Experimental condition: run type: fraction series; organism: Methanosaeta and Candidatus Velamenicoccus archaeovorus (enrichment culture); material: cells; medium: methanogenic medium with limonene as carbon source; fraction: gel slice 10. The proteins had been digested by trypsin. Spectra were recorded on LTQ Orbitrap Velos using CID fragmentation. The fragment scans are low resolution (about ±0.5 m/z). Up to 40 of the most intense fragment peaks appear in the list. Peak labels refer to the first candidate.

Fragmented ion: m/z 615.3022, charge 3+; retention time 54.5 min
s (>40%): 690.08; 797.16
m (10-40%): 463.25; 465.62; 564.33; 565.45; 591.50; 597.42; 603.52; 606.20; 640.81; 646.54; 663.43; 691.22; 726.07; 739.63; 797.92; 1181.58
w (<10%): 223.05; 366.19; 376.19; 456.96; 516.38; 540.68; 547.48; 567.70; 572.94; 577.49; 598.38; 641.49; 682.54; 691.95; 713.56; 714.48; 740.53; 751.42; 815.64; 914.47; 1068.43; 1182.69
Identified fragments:
- y3, 376.19
- y9-H2O²⁺, 456.96
- y4, 463.25
- y9²⁺, 465.62
- y10²⁺, 547.48
- y5, 564.33
- y5 M+1, 565.45
- b11²⁺, 591.50
- b12²⁺, 640.81
- y6, 663.43
- b13-H2O²⁺, 682.54
- b14-H2O²⁺, 726.07
- b7, 751.42
- b8, 914.47
- b10, 1068.43
- b11, 1181.58
- b11 M+1, 1182.69
Suggested sequence: VGSTGWYYPGLVTSSNR (confidence 90%)
Theoretical neutral mass: 1842.8901 Da
Error: -2.9 ppm
Explained intensity: 35%
Bond coverage: 7 of 16
Precursor neutral mass: 1842.885 Da